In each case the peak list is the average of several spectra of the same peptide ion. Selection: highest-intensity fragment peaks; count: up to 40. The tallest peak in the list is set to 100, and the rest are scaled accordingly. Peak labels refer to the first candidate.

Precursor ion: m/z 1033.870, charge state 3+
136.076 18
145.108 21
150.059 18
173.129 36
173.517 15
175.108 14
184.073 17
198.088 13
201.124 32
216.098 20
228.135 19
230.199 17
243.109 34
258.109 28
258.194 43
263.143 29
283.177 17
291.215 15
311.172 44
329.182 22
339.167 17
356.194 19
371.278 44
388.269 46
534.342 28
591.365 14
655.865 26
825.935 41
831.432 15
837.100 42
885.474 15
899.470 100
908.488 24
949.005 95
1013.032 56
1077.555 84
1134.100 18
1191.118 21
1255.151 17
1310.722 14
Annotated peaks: 136.08 is Imm-Y, 145.11 is intact tag, 150.06 is y(1), 173.13 is SL-CO internal, 198.09 is GAS-H2O internal, 201.12 is SL internal, 216.10 is GAS internal, 228.14 is VQ internal, 230.20 is a(1), 243.11 is NQ internal, 258.11 is QE internal, 258.19 is b(1), 263.14 is y(2), 329.18 is IGAS internal, 356.19 is LNQ internal, 371.28 is b(2), 534.34 is b(3), 591.37 is b(4), 655.87 is b(10)++, 825.94 is b(13)++, 899.47 is b(14)++, 908.49 is b(7), 949.01 is b(15)++, 1013.03 is b(16)++, 1077.56 is b(17)++, 1134.10 is b(18)++, 1191.12 is b(19)++, 1255.15 is b(20)++, 1310.72 is b(10)
Rank 1: [iTRAQ4plex]-IIYGTTDFVRPENFVQELNQIGASLM (0.99)
Formula: C137[13C]3H219N34[15N]O42S
Explained intensity: 79%
Backbone bonds with an ion: 16 of 25
Order not shown by the fragments: T5-D7, F8-R10, P11-N13, I21-S24

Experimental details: Biological source: Plasmodium falciparum. Ion dissociation was performed by HCD.